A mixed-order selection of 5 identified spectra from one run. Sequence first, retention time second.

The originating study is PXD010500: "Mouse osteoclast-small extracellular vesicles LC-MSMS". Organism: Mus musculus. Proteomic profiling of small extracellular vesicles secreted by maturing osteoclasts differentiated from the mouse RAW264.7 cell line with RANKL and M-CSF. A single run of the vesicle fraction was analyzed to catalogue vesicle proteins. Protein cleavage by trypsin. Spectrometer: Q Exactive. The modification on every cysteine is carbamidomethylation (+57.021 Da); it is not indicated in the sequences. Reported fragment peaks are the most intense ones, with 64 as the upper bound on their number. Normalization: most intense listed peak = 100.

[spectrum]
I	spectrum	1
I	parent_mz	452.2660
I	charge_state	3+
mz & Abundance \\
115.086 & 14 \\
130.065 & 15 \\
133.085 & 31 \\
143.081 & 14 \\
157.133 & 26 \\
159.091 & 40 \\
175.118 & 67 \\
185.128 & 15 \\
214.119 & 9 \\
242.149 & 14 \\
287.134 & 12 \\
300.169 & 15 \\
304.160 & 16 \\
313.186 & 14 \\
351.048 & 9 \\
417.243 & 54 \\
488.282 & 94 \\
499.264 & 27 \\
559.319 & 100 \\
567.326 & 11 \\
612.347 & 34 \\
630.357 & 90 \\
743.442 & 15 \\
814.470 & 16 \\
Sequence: AGLLWALAAALER, near certain, 99%
Assigned peaks: 175.118 [y1]; 304.160 [y2]; 417.243 [y3]; 488.282 [y4]; 559.319 [y5]; 630.357 [y6]; 743.442 [y7]; 814.470 [y8]; 242.149 [b3]; 612.347 [b6]; 287.134 [y2-17]; 115.086 [internal AA-28]; 143.081 [internal AA]; 157.133 [internal AL-28]; 185.128 [internal AL]; 214.119 [internal AAA]; 300.169 [internal LW]; 159.091 [imm W]
RT: 152.2 min

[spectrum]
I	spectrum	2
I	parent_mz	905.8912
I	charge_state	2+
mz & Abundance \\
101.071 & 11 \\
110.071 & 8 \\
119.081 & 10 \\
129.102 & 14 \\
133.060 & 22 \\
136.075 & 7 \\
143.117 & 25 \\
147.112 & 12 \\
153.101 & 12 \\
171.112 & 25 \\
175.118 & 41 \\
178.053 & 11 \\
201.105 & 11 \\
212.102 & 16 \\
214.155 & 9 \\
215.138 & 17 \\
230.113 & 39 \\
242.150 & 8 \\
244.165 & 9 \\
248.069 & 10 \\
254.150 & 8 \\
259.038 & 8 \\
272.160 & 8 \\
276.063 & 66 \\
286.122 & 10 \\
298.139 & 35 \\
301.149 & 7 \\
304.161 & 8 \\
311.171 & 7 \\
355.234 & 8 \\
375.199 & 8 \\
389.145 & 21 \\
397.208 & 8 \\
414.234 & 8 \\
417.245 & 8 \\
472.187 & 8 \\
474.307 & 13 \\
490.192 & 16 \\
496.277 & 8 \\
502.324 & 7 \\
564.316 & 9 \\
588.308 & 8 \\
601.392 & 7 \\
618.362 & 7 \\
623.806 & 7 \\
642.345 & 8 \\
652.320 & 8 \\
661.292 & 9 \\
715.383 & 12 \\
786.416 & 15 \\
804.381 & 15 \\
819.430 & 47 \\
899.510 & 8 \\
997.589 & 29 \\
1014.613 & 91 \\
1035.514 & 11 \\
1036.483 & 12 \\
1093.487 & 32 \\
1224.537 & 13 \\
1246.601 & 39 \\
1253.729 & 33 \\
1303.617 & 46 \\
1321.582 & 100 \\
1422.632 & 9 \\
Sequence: DCLTPMGMTSENVAER, near certain, 99%
Assigned peaks: 175.118 [y1]; 304.161 [y2]; 375.199 [y3]; 588.308 [y5]; 804.381 [y7]; 1036.483 [y9]; 1093.487 [y10]; 1224.537 [y11]; 1321.582 [y12]; 661.292 [y12^2]; 1422.632 [y13]; 276.063 [b2]; 389.145 [b3]; 490.192 [b4]; 472.187 [b4-18]; 248.069 [a2]; 286.122 [internal PMG]
RT: 72.1 min

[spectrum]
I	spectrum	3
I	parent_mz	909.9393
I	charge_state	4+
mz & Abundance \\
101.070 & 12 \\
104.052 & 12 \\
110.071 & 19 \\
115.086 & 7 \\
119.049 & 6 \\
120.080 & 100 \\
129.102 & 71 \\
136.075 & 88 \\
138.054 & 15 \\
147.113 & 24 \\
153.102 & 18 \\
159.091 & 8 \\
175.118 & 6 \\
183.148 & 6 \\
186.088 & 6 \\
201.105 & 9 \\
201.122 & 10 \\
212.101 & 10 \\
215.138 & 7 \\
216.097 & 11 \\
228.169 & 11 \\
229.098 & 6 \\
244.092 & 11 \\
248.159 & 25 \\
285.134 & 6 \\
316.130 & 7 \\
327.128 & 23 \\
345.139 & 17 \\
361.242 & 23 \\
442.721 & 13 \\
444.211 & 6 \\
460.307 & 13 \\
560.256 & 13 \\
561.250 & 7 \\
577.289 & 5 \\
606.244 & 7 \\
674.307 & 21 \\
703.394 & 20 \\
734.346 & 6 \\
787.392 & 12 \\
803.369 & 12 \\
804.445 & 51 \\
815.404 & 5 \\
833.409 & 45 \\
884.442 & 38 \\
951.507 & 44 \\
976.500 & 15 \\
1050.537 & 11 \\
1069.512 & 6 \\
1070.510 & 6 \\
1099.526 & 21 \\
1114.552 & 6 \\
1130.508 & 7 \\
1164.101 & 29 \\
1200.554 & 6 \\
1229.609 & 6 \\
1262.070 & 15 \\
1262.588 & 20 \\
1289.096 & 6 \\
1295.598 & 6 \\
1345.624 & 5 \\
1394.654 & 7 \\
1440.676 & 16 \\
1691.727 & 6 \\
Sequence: VKFSDAGQPMSFVLEFHFEPNDYFTNEVLTK, near certain, 99%
Assigned peaks: 147.113 [y1]; 248.159 [y2]; 361.242 [y3]; 460.307 [y4]; 703.394 [y6]; 804.445 [y7]; 951.507 [y8]; 1114.552 [y9]; 1229.609 [y10]; 1440.676 [y12]; 228.169 [b2]; 577.289 [b5]; 833.409 [b8]; 1295.598 [b12]; 1394.654 [b13]; 803.369 [b21^3]; 1262.070 [b22^2]; 129.102 [y1-18]; 1345.624 [y22-17^2]; 560.256 [b5-17]; 815.404 [b8-18]; 1130.508 [b11-18]; 201.105 [internal PM-28]; 212.101 [internal PN]; 215.138 [internal LT]; 216.097 [internal TN]; 229.098 [internal PM]; 244.092 [internal NE]; 285.134 [internal FH]; 316.130 [internal PMS]; 327.128 [internal PND]; 345.139 [internal TNE]; 101.070 [imm Q]; 104.052 [imm M]; 110.071 [imm H]; 120.080 [imm F]; 136.075 [imm Y]
RT: 146.8 min

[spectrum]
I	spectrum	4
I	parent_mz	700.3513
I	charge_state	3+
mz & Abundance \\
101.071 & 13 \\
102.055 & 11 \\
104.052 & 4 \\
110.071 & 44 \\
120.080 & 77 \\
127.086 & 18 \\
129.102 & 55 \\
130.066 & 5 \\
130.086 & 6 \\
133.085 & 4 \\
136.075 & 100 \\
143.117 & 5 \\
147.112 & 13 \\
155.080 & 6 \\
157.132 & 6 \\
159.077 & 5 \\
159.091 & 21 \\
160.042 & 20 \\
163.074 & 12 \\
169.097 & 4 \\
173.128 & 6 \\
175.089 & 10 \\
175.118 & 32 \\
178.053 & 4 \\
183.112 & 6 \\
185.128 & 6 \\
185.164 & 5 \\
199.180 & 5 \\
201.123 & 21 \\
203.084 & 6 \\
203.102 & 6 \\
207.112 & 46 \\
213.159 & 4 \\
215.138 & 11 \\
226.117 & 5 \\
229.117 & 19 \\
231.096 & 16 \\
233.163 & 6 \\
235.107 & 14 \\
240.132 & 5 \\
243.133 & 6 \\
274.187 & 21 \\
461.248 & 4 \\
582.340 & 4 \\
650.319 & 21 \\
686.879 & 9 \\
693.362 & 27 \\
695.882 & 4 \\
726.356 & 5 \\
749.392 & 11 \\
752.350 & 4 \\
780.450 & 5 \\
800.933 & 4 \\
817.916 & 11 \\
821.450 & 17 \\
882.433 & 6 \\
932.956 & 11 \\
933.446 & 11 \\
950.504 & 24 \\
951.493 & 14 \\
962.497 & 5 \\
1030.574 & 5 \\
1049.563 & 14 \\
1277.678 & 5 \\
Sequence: AYTEEDLDLVEKGFSNLR, near certain, 99%
Assigned peaks: 175.118 [y1]; 693.362 [y6]; 821.450 [y7]; 950.504 [y8]; 1049.563 [y9]; 1277.678 [y11]; 695.882 [y12^2]; 817.916 [y14^2]; 882.433 [y15^2]; 932.956 [y16^2]; 235.107 [b2]; 686.879 [y12-18^2]; 207.112 [a2]; 185.164 [internal LV-28]; 201.123 [internal DL-28]; 203.102 [internal TE-28]; 213.159 [internal LV]; 229.117 [internal DL]; 231.096 [internal TE]; 102.055 [imm E]; 120.080 [imm F]; 136.075 [imm Y]
RT: 106.8 min

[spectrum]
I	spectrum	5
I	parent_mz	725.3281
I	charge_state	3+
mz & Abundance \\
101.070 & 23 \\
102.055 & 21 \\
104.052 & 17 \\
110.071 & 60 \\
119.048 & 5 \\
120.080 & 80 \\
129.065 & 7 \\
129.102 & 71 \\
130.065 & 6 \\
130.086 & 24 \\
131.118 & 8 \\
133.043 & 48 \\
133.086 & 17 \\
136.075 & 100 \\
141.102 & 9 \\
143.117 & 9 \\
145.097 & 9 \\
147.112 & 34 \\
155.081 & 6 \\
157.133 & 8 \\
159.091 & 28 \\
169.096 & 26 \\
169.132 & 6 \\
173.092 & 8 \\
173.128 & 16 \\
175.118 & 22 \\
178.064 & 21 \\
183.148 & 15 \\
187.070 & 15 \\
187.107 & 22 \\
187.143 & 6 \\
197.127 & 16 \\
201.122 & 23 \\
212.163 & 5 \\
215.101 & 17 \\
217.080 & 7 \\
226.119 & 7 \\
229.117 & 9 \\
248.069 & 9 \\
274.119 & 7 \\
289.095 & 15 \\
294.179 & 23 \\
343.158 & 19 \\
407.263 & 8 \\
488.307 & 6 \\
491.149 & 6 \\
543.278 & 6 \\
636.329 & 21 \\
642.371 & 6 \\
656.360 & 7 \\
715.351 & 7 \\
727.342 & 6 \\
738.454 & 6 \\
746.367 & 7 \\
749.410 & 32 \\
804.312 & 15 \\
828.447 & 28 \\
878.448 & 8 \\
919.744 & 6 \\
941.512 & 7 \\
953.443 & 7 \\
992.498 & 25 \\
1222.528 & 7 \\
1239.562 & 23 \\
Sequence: VDTDGNGYISCNELNDLFK, near certain, 99%
Assigned peaks: 147.112 [y1]; 294.179 [y2]; 407.263 [y3]; 636.329 [y5]; 749.410 [y6]; 878.448 [y7]; 992.498 [y8]; 1239.562 [y10]; 215.101 [b2]; 129.102 [y1-18]; 130.086 [y1-17]; 1222.528 [y10-17]; 804.312 [b8-18]; 187.107 [a2]; 343.158 [internal LND]; 491.149 [internal SCNE]; 102.055 [imm E]; 120.080 [imm F]; 133.043 [imm C(cam)]; 136.075 [imm Y]
RT: 111.7 min